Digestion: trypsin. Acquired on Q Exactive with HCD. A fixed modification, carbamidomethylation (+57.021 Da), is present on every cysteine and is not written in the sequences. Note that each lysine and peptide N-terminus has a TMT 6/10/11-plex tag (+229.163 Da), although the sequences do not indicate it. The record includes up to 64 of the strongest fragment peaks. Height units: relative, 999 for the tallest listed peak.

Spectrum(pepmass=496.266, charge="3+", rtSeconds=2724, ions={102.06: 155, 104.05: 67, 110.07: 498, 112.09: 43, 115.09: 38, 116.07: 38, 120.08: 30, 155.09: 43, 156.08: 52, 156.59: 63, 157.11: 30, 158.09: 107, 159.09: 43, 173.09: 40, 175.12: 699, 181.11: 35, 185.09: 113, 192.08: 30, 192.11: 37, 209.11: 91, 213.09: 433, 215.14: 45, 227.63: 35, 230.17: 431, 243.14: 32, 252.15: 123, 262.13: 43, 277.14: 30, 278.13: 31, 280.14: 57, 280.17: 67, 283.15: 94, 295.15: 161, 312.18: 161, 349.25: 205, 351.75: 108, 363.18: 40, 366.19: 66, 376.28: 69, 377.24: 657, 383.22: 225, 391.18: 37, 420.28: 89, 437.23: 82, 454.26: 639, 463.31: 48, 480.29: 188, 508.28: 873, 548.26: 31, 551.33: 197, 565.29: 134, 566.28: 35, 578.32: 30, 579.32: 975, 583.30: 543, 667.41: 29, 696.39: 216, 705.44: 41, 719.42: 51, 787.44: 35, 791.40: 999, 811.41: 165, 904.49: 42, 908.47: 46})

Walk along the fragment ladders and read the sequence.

Precursor record: m/z 496.266 | charge 3+ | neutral mass 1485.776 Da.

y series | from C-terminus | start H2O + H+ (19.018):
y1 175.12: +156.10 = R
y2 312.18: +137.06 = H
y3 383.22: +71.04 = A
y4 454.26: +71.04 = A
y5 583.30: +129.04 = E
y6 696.39: +113.09 = L/I
y7 811.41: +115.02 = D
y8 908.47: +97.06 = P
Interval from the last y ion to the full peptide (MH+): 578.31 = tentatively W + Y, after taking off the terminal +229.16, order unknown

We read the b series from the N-terminus, starting from a proton (1.007):
b1 377.24: +376.23 = F with the terminal +229.16
b2 508.28: +131.04 = M
b3 579.32: +71.04 = A
b5 791.40: +212.08 = tentatively D + P, order unknown
b6 904.49: +113.09 = L/I

The spectrum is assigned to FMAPDIEAAHR, calculated mass 1485.760 Da. The steps do not tell L from I, so the letters chosen there are not shown by the ladders.

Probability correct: 99%
Ion assignments:
E immonium	102.06
M immonium	104.05
H immonium	110.07
R-NH3 immonium	112.09
F immonium	120.08
y2^2	156.59
y1-H2O	157.11
y1-NH3	158.09
y1	175.12
internal-AH-CO	181.11
internal-PD-CO	185.09
y3^2	192.11
internal-AH	209.11
internal-PD	213.09
internal-IE-CO	215.14
y4^2	227.63
intact tag	230.17
internal-IE	243.14
internal-AAH	280.14
y5-H2O^2	283.15
y2-NH3	295.15
y2	312.18
a1	349.25
y3-NH3	366.19
b1	377.24
y3	383.22
y4-NH3	437.23
y4	454.26
a2	480.29
b2	508.28
a3	551.33
y5-H2O	565.29
y5-NH3	566.28
b3	579.32
y5	583.30
y6	696.39
b5	791.40
y7	811.41
b6	904.49
y8	908.47